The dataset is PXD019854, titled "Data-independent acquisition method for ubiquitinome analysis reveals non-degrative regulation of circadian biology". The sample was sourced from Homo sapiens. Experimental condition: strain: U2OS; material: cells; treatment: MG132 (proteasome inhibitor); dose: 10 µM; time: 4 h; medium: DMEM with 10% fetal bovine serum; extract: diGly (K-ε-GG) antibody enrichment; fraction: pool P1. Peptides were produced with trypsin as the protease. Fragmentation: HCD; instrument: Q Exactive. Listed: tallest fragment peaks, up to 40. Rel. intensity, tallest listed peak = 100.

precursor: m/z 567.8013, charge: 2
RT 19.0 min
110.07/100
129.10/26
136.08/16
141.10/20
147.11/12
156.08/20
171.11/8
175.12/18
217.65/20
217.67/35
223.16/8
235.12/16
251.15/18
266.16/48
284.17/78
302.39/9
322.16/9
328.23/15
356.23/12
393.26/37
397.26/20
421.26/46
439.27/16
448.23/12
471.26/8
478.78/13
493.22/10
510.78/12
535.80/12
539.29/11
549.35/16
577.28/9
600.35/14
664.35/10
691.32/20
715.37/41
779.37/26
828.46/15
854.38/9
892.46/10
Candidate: K(+114.04)LDQTIM(+15.99)R - 90%
Elemental formula: C46H83N15O16S
Precursor mass error: +1.5 ppm
Bond coverage: 5 of 7
Neutral mass: 1133.588 Da
Stretches of unproven order: Q4-I6
Ions assigned:
175.12 y1
322.16 y2
664.35 y5
779.37 y6
892.46 y7
356.23 b2
471.26 b3
600.35 y5-CH4SO
715.37 y6-CH4SO
828.46 y7-CH4SO
328.23 a2
535.80 p-CH4SO 2+